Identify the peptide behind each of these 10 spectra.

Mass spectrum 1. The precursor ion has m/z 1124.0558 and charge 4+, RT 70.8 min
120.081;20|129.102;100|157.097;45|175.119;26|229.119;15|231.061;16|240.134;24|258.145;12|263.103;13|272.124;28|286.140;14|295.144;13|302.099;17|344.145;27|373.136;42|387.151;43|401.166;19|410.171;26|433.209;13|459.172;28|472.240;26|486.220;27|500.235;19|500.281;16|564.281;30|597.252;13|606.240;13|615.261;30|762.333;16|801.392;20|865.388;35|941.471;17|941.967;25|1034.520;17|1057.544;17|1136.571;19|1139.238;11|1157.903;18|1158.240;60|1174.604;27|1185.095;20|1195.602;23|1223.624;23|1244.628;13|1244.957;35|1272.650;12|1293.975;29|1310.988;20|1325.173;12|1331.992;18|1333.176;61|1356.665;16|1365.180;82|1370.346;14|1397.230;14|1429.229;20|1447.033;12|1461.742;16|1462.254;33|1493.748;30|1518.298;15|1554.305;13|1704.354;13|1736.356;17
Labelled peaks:
- 175.119: y1 +R
- 564.281: y4 +LM(+15.99)E
- 865.388: y6 +WD
- 941.471: y15++
- 1365.180: y22++
- 1429.229: y23++ +K
- 1493.748: y24++ +E
- 1057.544: y26+++ +AI
- 1736.356: y29++ +GDE
- 1157.903: y29+++
- 1195.602: y30+++ +I
- 1244.628: y31+++ +F
- 1331.992: y33+++ +DF
- 157.097: b2 +GV
- 272.124: b3 +D
- 387.151: b4 +D
- 500.235: b5 +L
- 615.261: b6 +D
- 762.333: b7 +F
- 500.281: y4-CH4SO
- 801.392: y6-CH4SO
- 1333.176: y22-CH4SO++
- 1356.665: y22-NH3++
- 1397.230: y23-CH4SO++
- 1461.742: y24-CH4SO++
- 1704.354: y29-CH4SO++
- 597.252: b6-H2O
- 129.102: a2
- 472.240: a5
- 229.119: DL internal
- 231.061: DD internal
- 240.134: EK-H2O internal
- 258.145: EK internal
- 263.103: DF internal
- 286.140: IGD internal
- 295.144: FF internal
- 302.099: GDE internal
- 344.145: DDL internal
- 373.136: GDEA internal
- 410.171: DFF internal
- 433.209: FIGD internal
- 459.172: DDLD internal
- 120.081: immonium F
- 941.967: y15++ M+1
- 1158.240: y29+++ M+1
- 1244.957: y31+++ M+1
- 1462.254: y24-CH4SO++ M+1
Top candidate: GVDDLDFFIGDEAIEKPTYATKWPIRHGIVEDWDLM(+15.99)ER [0.90]
Elemental formula: C204H302N50O63S | Residues the ladder does not order: G1-V2, G10-E12, A13-I14, P17-W23, P24-D32, W33-D34, L35-E37

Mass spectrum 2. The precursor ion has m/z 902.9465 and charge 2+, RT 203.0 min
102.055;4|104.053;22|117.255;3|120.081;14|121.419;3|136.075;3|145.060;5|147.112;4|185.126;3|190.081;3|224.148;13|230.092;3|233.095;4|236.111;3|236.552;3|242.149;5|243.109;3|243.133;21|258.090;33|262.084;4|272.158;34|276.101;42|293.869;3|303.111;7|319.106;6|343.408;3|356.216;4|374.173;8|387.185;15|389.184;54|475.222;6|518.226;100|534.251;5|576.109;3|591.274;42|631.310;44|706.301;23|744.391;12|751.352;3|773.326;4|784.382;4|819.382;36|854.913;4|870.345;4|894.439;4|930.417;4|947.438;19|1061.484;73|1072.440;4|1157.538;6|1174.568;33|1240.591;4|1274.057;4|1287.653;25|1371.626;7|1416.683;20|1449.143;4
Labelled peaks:
- 591.274: y5
- 706.301: y6 +D
- 819.382: y7 +L
- 947.438: y8 +Q
- 1061.484: y9 +N
- 1174.568: y10 +I
- 1287.653: y11 +L
- 1416.683: y12 +E
- 145.060: b1 +(+43.01)-T
- 276.101: b2 +M
- 389.184: b3 +L
- 518.226: b4 +E
- 631.310: b5 +L
- 744.391: b6 +I
- 930.417: y8-NH3
- 1157.538: y10-NH3
- 258.090: b2-H2O
- 894.439: parent-NH3++
- 242.149: QL internal
- 243.109: NQ internal
- 243.133: LE internal
- 356.216: LEL internal
- 374.173: MLE internal
- 102.055: immonium E
- 104.053: immonium M
- 120.081: immonium F
Top candidate: (+43.01)-TMLELINQLDGFDPR [0.90]
Elemental formula: C78H125N21O26S | Residues the ladder does not order: G11-R15

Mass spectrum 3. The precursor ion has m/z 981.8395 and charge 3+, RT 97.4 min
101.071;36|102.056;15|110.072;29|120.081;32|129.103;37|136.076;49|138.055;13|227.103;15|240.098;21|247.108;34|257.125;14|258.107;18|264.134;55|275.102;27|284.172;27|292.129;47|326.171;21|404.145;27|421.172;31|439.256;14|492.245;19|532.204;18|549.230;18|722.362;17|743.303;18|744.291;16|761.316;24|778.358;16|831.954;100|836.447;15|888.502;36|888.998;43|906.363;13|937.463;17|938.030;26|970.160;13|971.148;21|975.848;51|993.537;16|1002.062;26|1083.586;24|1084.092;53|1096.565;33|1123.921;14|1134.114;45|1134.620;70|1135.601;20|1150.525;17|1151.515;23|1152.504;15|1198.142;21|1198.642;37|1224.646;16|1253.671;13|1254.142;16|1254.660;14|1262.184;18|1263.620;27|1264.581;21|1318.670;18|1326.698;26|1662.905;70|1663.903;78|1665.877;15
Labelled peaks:
- 284.172: y2 +HK
- 722.362: y5 +QYF
- 1096.565: y8 +NFI
- 1224.646: y9 +K
- 1662.905: y13
- 831.954: y13++
- 888.502: y14++ +I
- 938.030: y15++ +V
- 1002.062: y16++ +Q
- 1083.586: y17++ +Y
- 1134.114: y18++ +T
- 1198.142: y19++ +Q
- 1262.184: y20++ +Q
- 1326.698: y21++ +E
- 292.129: b2 +QY
- 421.172: b3 +E
- 549.230: b4 +Q
- 129.103: y1-H2O
- 993.537: y16-NH3++
- 1253.671: y20-NH3++
- 275.102: b2-NH3
- 404.145: b3-NH3
- 532.204: b4-NH3
- 761.316: b6-NH3
- 1150.525: b9-H2O
- 1264.581: b10-NH3
- 101.071: a1
- 264.134: a2
- 227.103: PE internal
- 240.098: EQ-H2O internal
- 257.125: QQ internal
- 258.107: EQ internal
- 326.171: PEV internal
- 439.256: VIPE internal
- 492.245: TYQV internal
- 102.056: immonium E
- 110.072: immonium H
- 120.081: immonium F
- 136.076: immonium Y
- 888.998: y14++ M+1
- 1084.092: y17++ M+1
- 1134.620: y18++ M+1
- 1198.642: y19++ M+1
- 1663.903: y13 M+1
Top candidate: QYEQQTYQVIPEVIKNFIQYFHK [0.99]
Elemental formula: C139H203N33O38 | Residues the ladder does not order: Q1-Y2, P11-I14, N16-I18, Q19-F21, H22-K23

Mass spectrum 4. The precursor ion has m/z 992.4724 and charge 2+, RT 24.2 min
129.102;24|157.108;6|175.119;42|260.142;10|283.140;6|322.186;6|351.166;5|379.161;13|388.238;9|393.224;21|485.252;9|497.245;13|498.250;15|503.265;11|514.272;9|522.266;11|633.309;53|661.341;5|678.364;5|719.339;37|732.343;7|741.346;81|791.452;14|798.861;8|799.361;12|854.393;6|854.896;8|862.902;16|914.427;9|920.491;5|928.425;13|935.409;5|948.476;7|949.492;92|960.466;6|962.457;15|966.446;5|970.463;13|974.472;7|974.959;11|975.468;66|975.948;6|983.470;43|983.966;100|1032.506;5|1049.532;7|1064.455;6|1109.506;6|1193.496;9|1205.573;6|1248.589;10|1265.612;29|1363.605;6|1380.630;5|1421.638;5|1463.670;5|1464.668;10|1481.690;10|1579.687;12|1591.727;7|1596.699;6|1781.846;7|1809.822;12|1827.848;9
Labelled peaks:
- 175.119: y1 +R
- 322.186: y2 +F
- 393.224: y3 +A
- 522.266: y4 +E
- 678.364: y5 +R
- 791.452: y6 +I
- 920.491: y7 +E
- 1049.532: y8 +E
- 1265.612: y10 +SE
- 633.309: y10++
- 1380.630: y11 +D
- 1481.690: y12 +T
- 741.346: y12++
- 1596.699: y13 +D
- 798.861: y13++
- 862.902: y14++ +K
- 928.425: y15++ +M
- 260.142: b2 +KM
- 388.238: b3 +K
- 503.265: b4 +D
- 719.339: b6 +TD
- 935.409: b8 +SE
- 1064.455: b9 +E
- 1193.496: b10 +E
- 1591.727: b13 +IRE
- 1809.822: b15 +AF
- 157.108: y1-H2O
- 661.341: y5-NH3
- 1032.506: y8-NH3
- 1248.589: y10-NH3
- 1363.605: y11-NH3
- 1463.670: y12-H2O
- 1464.668: y12-NH3
- 732.343: y12-H2O++
- 1579.687: y13-NH3
- 854.393: y14-NH3++
- 485.252: b4-H2O
- 1781.846: a15
- 983.470: parent-H2O++
- 983.966: parent-NH3++
- 799.361: y13++ M+1
- 854.896: y14-NH3++ M+1
Top candidate: KMKDTDSEEEIREAFR [0.99]
Elemental formula: C82H134N24O31S | Residues the ladder does not order: S7-E8

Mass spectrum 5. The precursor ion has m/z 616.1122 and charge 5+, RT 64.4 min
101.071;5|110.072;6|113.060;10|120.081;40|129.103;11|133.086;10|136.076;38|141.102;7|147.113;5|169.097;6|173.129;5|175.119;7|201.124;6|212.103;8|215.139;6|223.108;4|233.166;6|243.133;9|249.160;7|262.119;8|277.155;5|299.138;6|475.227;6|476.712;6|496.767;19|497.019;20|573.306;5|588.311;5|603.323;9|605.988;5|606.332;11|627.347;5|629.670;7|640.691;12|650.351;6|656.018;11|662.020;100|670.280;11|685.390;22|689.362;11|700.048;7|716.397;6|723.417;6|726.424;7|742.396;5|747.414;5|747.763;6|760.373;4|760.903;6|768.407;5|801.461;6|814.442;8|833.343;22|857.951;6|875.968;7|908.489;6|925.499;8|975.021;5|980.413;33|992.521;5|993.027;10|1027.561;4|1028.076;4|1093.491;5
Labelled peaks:
- 175.119: y1 +R
- 857.951: y14++
- 908.489: y15++ +T
- 605.988: y15+++
- 629.670: y16+++ +A
- 992.521: y17++ +P
- 662.020: y17+++
- 670.280: b5
- 833.343: b6 +Y
- 980.413: b7 +F
- 1093.491: b8 +I
- 141.102: PA-CO internal
- 169.097: PA internal
- 173.129: SL-CO internal
- 201.124: SL internal
- 215.139: IE-CO internal
- 243.133: IE internal
- 249.160: LY-CO internal
- 277.155: LY internal
- 110.072: immonium H
- 120.081: immonium F
- 136.076: immonium Y
- 993.027: y17++ M+1
Top candidate: VHC(+57.02)C(+57.02)LYFIPATGHSLRPLDIEFM(+15.99)KR [0.90]
Elemental formula: C138H214N38O36S3 | Residues the ladder does not order: V1-L5, G12-K24

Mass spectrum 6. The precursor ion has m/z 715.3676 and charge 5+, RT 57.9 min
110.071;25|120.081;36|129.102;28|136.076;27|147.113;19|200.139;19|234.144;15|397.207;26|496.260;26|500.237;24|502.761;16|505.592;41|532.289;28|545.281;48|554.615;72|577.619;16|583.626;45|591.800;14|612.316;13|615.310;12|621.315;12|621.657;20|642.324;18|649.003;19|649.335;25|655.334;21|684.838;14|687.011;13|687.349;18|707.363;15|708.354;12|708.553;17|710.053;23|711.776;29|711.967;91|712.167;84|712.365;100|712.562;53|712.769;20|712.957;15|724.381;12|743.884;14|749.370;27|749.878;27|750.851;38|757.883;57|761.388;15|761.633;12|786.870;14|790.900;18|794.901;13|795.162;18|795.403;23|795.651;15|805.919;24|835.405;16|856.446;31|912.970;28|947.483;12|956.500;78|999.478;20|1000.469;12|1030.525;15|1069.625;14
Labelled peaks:
- 147.113: y1 +K
- 234.144: y2 +S
- 397.207: y3 +Y
- 724.381: y6 +LVD
- 749.370: y13++
- 805.919: y14++ +L
- 856.446: y15++ +T
- 912.970: y16++ +L
- 956.500: y17++ +S
- 687.011: y18+++ +F
- 532.289: b4
- 757.883: b12++
- 505.592: b12+++
- 554.615: b13+++ +F
- 583.626: b14+++ +S
- 621.315: b15+++ +L
- 129.102: y1-H2O
- 707.363: y6-NH3
- 947.483: y17-H2O++
- 711.776: parent-H2O^5
- 711.967: parent-NH3^5
- 110.071: immonium H
- 120.081: immonium F
- 136.076: immonium Y
- 687.349: y18+++ M+1
- 712.167: parent-NH3^5 M+1
- 712.365: parent-NH3^5 M+2
- 712.562: parent-NH3^5 M+3
- 749.878: y13++ M+1
Top candidate: RLFDANKDRFNHFSLTLNTNHGHILVDYSK [0.90]
Elemental formula: C160H242N48O46 | Residues the ladder does not order: R1-D4, A5-H12, N18-I24, L25-D27

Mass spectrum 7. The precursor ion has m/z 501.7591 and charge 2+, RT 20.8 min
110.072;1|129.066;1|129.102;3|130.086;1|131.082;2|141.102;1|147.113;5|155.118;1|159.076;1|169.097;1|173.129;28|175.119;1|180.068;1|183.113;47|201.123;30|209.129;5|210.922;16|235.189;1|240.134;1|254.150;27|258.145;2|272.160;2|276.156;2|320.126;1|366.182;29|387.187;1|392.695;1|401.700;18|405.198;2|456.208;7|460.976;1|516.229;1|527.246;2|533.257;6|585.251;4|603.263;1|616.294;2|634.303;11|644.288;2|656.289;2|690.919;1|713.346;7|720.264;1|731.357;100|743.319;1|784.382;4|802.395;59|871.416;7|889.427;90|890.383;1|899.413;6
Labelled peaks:
- 147.113: y1 +K
- 276.156: y2 +E
- 405.198: y3 +E
- 533.257: y4 +Q
- 634.303: y5 +T
- 731.357: y6 +P
- 366.182: y6++
- 802.395: y7 +A
- 401.700: y7++
- 889.427: y8 +S
- 201.123: b2 +IS
- 272.160: b3 +A
- 129.102: y1-H2O
- 130.086: y1-NH3
- 258.145: y2-H2O
- 387.187: y3-H2O
- 516.229: y4-NH3
- 616.294: y5-H2O
- 713.346: y6-H2O
- 784.382: y7-H2O
- 392.695: y7-H2O++
- 871.416: y8-H2O
- 183.113: b2-H2O
- 254.150: b3-H2O
- 173.129: a2
- 131.082: SA-CO internal
- 141.102: AP-CO internal
- 159.076: SA internal
- 169.097: AP internal
- 456.208: PTQE internal
- 585.251: PTQEE internal
Top candidate: ISAPTQEEK [0.99]
Elemental formula: C42H71N11O17 | Residues the ladder does not order: none

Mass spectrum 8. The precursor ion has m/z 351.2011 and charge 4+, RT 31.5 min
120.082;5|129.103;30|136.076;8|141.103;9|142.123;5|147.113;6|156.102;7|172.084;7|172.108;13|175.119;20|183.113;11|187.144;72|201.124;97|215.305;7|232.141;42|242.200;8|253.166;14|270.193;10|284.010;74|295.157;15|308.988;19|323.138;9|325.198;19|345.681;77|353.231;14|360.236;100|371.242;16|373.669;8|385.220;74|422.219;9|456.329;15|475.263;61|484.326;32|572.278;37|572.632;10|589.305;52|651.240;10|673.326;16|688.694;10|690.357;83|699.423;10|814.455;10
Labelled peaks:
- 175.119: y1 +R
- 232.141: y2 +G
- 360.236: y3 +K
- 475.263: y4 +D
- 589.305: y5 +N
- 295.157: y5++
- 690.357: y6 +T
- 345.681: y6++
- 385.220: b3 +(+43.01)-VNK
- 172.108: y3-NH3++
- 572.278: y5-NH3
- 673.326: y6-NH3
Top candidate: (+43.01)-VNKITITNDKGR [0.99]
Elemental formula: C58H104N20O20 | Residues the ladder does not order: V1-K3, I4-I6

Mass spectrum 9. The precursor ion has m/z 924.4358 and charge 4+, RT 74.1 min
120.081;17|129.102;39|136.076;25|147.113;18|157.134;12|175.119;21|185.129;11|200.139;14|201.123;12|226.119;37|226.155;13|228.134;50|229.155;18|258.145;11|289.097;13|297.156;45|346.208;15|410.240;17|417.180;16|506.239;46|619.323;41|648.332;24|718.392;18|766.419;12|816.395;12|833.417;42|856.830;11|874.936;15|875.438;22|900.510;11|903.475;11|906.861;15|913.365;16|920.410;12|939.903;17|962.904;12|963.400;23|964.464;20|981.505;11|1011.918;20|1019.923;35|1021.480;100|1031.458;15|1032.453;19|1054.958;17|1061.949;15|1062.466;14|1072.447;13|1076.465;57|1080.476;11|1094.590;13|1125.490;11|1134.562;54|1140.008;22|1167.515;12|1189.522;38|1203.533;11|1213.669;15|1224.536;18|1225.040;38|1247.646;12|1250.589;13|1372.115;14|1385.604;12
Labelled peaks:
- 147.113: y1 +K
- 346.208: y3 +QA
- 506.239: y4 +C(+57.02)
- 619.323: y5 +L
- 718.392: y6 +V
- 833.417: y7 +D
- 964.464: y8 +M
- 1021.480: y9 +G
- 1134.562: y10 +L
- 1247.646: y11 +I
- 228.134: b2 +(+43.01)-AI
- 1072.447: b9
- 939.903: b16++
- 1019.923: b17++ +C(+57.02)
- 1076.465: b18++ +I
- 1224.536: b21++ +PQA
- 129.102: y1-H2O
- 201.123: y2-NH3
- 816.395: y7-NH3
- 200.139: a2
- 157.134: AI-CO internal
- 185.129: AI internal
- 226.119: PQ internal
- 289.097: C(+57.02)Q internal
- 297.156: PQA internal
- 410.240: IPQA internal
- 417.180: LGMD internal
- 120.081: immonium F
- 1225.040: b21++ M+1
Top candidate: (+43.01)-AIVDC(+57.02)GFEHPSEVQHEC(+57.02)IPQAILGMDVLC(+57.02)QAK [0.99]
Elemental formula: C157H248N44O51S4 | Residues the ladder does not order: A1-I2, V3-H9, P10-E16, P19-A21, Q30-A31

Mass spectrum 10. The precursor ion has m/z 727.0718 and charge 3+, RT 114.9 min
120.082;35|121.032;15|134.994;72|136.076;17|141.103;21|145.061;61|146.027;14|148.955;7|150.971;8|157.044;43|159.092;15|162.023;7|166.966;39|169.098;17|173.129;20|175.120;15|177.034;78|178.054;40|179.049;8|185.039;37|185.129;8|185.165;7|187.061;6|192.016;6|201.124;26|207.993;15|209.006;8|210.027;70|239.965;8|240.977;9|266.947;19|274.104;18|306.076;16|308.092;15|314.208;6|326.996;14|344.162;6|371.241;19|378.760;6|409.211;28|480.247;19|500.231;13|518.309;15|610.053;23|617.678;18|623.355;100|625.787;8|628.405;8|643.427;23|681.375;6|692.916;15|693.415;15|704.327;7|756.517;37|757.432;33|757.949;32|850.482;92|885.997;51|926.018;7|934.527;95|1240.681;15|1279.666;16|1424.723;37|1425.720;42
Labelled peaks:
- 643.427: y5
- 756.517: y6 +L
- 378.760: y6++
- 628.405: y10++
- 692.916: y11++ +E
- 757.432: y12++ +E
- 850.482: y13++ +W
- 885.997: y14++ +A
- 934.527: y15++ +P
- 623.355: y15+++
- 409.211: b4
- 480.247: b5 +A
- 926.018: y15-NH3++
- 159.092: immonium W
- 693.415: y11++ M+1
Top candidate: (-17.03)-QSLPAWEERETILNLLRK [0.90]
Elemental formula: C98H159N27O29 | Residues the ladder does not order: Q1-L3, R9-I12, N14-K18

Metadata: Species sampled: Homo sapiens. Proteolysis was carried out with trypsin. Fragmentation method: HCD.